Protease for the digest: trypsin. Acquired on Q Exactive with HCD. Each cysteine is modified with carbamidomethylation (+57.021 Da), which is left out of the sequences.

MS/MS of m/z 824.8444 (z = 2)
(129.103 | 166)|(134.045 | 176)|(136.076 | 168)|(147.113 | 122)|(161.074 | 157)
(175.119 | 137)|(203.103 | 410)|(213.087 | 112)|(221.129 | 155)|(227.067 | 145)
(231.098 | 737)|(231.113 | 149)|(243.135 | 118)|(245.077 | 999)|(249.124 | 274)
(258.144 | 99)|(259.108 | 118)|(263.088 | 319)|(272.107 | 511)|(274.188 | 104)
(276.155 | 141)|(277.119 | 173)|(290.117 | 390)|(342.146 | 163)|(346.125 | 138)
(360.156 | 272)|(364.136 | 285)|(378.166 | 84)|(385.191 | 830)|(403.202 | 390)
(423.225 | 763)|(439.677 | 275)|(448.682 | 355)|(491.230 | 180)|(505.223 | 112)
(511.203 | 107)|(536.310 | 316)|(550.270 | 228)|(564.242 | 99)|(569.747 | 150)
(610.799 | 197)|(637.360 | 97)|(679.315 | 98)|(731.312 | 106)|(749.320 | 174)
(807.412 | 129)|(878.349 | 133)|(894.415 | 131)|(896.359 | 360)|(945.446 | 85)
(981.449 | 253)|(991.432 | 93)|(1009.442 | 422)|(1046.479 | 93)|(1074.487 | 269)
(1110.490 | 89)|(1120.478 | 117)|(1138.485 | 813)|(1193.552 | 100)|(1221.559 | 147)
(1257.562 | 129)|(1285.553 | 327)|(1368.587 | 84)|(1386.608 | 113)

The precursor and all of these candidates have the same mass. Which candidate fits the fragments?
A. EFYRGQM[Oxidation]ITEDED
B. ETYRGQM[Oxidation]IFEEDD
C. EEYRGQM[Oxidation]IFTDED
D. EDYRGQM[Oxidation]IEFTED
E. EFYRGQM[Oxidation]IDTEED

Option D, EDYRGQM[Oxidation]IEFTED. Matched fragment ions of the b and y series: 4 for A, 3 for B, 3 for C, 15 for D and 5 for E.

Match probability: 99%
Peak identities: y1+ (134.045), y2+ (263.088), y3+ (364.136), y4+ (511.203), b2+ (245.077), b4+ (564.242), b6+ (749.320), b7+ (896.359), b7++ (448.682), b8+ (1009.442), b8++ (505.223), b9+ (1138.485), b9++ (569.747), b10+ (1285.553), b11+ (1386.608), y3-H2O+ (346.125), b2-H2O+ (227.067), b6-H2O+ (731.312), b7-H2O+ (878.349), b7-H2O++ (439.677), b8-CH4SO+ (945.446), b8-H2O+ (991.432), b9-CH4SO+ (1074.487), b9-H2O+ (1120.478), b10-CH4SO+ (1221.559), b11-H2O+ (1368.587), a8+ (981.449), a9+ (1110.490), a10+ (1257.562), int(EFT-H2O) (360.156), int(EFT) (378.166), imm(Y) (136.076)